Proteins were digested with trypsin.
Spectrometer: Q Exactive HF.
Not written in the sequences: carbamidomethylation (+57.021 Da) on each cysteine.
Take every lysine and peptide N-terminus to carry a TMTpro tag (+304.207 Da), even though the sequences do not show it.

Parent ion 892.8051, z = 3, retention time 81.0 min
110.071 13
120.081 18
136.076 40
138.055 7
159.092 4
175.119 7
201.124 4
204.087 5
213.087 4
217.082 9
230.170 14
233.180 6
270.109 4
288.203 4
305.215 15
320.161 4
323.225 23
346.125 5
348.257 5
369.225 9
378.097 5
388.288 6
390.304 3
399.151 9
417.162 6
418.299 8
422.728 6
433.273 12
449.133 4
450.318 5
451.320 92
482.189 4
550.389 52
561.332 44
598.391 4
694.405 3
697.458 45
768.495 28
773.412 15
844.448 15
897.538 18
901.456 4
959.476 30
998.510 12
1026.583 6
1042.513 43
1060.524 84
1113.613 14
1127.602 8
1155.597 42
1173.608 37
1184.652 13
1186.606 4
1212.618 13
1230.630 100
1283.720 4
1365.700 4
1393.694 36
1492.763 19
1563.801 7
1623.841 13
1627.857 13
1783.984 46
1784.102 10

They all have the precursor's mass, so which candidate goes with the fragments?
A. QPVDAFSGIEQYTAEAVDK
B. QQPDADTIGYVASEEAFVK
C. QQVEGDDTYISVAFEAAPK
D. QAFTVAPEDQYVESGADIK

Answer: B
Per candidate, the matched b and y ions number 3 for A, 20 for B, 3 for C and 2 for D.

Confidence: almost certain, 99%
Peaks accounted for:
451.320 → y1
550.389 → y2
697.458 → y3
768.495 → y4
897.538 → y5
1026.583 → y6
1113.613 → y7
1184.652 → y8
1283.720 → y9
433.273 → b1
561.332 → b2
773.412 → b4
844.448 → b5
959.476 → b6
1060.524 → b7
1173.608 → b8
1230.630 → b9
1393.694 → b10
1492.763 → b11
1563.801 → b12
1042.513 → b7-H2O
1155.597 → b8-H2O
1212.618 → b9-H2O
1365.700 → a10
213.087 → PD internal
217.082 → DT internal
320.161 → GYV internal
346.125 → SEE internal
399.151 → PDAD internal
417.162 → ASEE internal
120.081 → immonium F
136.076 → immonium Y
305.215 → intact tag